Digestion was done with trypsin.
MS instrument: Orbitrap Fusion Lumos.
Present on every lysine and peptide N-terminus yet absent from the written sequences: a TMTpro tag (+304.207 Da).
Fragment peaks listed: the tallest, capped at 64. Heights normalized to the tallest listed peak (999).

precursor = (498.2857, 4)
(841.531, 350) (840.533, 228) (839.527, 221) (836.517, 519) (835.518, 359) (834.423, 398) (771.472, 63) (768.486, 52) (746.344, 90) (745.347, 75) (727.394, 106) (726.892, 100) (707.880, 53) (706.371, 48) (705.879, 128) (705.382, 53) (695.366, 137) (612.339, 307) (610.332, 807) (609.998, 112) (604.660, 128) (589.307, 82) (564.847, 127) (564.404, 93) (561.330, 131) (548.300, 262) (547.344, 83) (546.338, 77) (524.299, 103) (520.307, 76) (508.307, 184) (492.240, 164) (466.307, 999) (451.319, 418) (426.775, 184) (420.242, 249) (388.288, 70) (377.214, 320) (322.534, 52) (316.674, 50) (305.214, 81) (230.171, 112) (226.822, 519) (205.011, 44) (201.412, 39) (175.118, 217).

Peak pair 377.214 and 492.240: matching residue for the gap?
For a gap of 115.026, the match is aspartate (D), with residue mass 115.027.

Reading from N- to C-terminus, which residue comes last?
R (arginine).

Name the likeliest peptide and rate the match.
DKYIVRDDTTR
Posterior probability: 99%

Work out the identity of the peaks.
835.518 (b_2-NH3) | 377.214 (y_3) | 420.242 (b_1) | 175.118 (y_1) | 426.775 (b_2 2+) | 508.307 (b_3 2+) | 492.240 (y_4) | 564.847 (b_4 2+) | 524.299 (y_10 3+) | 746.344 (y_6-NH3) | 305.214 (whole tag)

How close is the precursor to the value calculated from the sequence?
Error in ppm: -0.2 (calculated m/z 498.2858).

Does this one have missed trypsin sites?
The count is 2, after K2 and R6.

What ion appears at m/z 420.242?
The peak at m/z 420.242 is the ion b_1, which here means the first residue (D), charge 1+.